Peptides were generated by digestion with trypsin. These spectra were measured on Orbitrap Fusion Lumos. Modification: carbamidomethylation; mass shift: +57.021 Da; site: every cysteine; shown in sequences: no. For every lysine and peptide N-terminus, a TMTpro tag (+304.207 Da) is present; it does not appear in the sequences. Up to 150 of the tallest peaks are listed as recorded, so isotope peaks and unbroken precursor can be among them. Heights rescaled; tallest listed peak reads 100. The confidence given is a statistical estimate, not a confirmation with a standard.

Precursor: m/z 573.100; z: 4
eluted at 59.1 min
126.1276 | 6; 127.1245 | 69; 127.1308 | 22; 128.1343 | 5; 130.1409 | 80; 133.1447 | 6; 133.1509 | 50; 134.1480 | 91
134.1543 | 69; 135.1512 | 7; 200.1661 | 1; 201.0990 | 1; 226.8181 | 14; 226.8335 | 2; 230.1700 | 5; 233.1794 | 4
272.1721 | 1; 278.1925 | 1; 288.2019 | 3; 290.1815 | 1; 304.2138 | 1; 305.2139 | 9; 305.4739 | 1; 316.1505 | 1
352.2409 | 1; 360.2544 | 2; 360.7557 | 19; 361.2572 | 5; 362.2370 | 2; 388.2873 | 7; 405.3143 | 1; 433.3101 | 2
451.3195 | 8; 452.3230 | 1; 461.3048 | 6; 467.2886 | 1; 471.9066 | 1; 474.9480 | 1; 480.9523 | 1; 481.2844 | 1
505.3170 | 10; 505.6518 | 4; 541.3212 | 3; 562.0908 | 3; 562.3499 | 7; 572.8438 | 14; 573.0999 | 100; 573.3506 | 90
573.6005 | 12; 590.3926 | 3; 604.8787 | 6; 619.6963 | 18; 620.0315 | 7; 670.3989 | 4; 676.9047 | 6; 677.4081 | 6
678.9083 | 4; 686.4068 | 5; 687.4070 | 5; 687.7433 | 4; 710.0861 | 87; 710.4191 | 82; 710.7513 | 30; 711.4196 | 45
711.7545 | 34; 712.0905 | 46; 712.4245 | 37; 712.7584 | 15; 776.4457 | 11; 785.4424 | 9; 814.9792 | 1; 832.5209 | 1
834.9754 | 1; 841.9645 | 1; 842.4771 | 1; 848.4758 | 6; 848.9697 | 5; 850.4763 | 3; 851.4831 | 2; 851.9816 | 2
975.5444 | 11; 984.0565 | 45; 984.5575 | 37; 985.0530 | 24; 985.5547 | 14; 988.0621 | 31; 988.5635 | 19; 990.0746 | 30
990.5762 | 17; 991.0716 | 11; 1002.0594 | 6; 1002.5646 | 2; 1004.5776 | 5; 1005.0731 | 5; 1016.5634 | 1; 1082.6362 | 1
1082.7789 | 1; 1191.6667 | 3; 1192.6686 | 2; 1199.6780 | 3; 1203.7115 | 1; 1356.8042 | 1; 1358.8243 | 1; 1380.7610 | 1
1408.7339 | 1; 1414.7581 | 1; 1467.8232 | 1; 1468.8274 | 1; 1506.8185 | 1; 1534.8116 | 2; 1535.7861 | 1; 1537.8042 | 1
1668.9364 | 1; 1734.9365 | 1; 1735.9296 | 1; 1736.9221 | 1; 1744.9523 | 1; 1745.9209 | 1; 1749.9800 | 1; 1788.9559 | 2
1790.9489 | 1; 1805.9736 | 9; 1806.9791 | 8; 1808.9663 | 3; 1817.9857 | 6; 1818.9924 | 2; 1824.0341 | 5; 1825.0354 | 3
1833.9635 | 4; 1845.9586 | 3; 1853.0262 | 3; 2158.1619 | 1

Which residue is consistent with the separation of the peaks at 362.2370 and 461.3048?
Spacing 99.0678 -> valine (V), residue mass 99.0684.

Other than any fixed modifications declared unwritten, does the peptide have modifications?
No modifications to list.

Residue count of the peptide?
It has 12 residues.

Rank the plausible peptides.
GVTVDKMTELRK
Conf.: 99%
Other possibilities: none

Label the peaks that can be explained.
126.13 is reporter, 127.12 is reporter, 127.13 is reporter, 128.13 is reporter, 130.14 is reporter, 133.14 is reporter, 133.15 is reporter, 134.15 is reporter, 134.15 is reporter, 135.15 is reporter, 304.21 is y(2)^2, 305.21 is whole tag, 316.15 is internal TVD, 352.24 is y(3)-17^2, 360.76 is y(3)^2, 361.26 is y(3)^2 isotope, 362.24 is b(1), 433.31 is a(2), 451.32 is y(1), 452.32 is y(1) isotope, 461.30 is b(2), 467.29 is y(5)-17^2, 505.32 is y(7)^3, 505.65 is y(7)^3 isotope, 541.32 is y(6)^2, 562.35 is b(3), 573.10 is parent^4, 573.35 is parent^4 isotope, 573.60 is parent^4 2nd isotope, 590.39 is y(2)-17, 604.88 is b(6)^2, 670.40 is b(7)^2, 776.45 is b(5), 785.44 is b(9)^2, 814.98 is y(8)^2, 832.52 is y(4)-17

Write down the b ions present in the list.
b1, b2, b3, b5, b6, b7 and b9.

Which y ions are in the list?
y1, y2, y3, y6, y7 and y8.

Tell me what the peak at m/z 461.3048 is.
It is b(2) at m/z 461.3048: the first 2 residues (GV), charge 1+.